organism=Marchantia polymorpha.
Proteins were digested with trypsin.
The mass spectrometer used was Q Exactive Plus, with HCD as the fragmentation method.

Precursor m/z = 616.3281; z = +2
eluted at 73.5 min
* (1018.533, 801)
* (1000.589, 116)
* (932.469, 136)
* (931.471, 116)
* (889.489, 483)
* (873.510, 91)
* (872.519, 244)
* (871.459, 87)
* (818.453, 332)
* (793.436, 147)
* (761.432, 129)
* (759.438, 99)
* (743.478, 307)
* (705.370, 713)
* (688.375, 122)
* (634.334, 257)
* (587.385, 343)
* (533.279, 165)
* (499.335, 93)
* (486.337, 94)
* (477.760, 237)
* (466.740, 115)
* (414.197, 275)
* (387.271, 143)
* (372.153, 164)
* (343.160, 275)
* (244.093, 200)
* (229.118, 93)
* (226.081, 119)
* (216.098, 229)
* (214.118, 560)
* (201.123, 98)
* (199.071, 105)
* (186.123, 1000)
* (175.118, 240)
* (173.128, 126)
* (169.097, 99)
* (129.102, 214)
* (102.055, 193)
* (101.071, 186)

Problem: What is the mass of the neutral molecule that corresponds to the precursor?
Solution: Applying (m/z − 1.00728) × 2 yields 1230.642 Da.

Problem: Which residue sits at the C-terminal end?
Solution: R = arginine.

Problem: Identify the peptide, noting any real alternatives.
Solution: NVEAIATGLGMR (prob. 99%)

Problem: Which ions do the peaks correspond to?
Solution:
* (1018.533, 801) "y10"
* (1000.589, 116) "?"
* (932.469, 136) "?"
* (931.471, 116) "?"
* (889.489, 483) "y9"
* (873.510, 91) "?"
* (872.519, 244) "?"
* (871.459, 87) "?"
* (818.453, 332) "y8"
* (793.436, 147) "?"
* (761.432, 129) "?"
* (759.438, 99) "?"
* (743.478, 307) "?"
* (705.370, 713) "y7"
* (688.375, 122) "?"
* (634.334, 257) "y6"
* (587.385, 343) "?"
* (533.279, 165) "y5"
* (499.335, 93) "?"
* (486.337, 94) "?"
* (477.760, 237) "?"
* (466.740, 115) "?"
* (414.197, 275) "b4"
* (387.271, 143) "?"
* (372.153, 164) "?"
* (343.160, 275) "b3"
* (244.093, 200) "?"
* (229.118, 93) "internal-VE"
* (226.081, 119) "?"
* (216.098, 229) "?"
* (214.118, 560) "b2"
* (201.123, 98) "internal-VE-CO"
* (199.071, 105) "?"
* (186.123, 1000) "a2"
* (175.118, 240) "y1"
* (173.128, 126) "?"
* (169.097, 99) "?"
* (129.102, 214) "?"
* (102.055, 193) "immonium E"
* (101.071, 186) "?"

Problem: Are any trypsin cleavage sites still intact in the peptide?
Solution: None.

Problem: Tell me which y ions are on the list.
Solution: y1, y5, y6, y7, y8, y9 and y10.

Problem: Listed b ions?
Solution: b2, b3 and b4.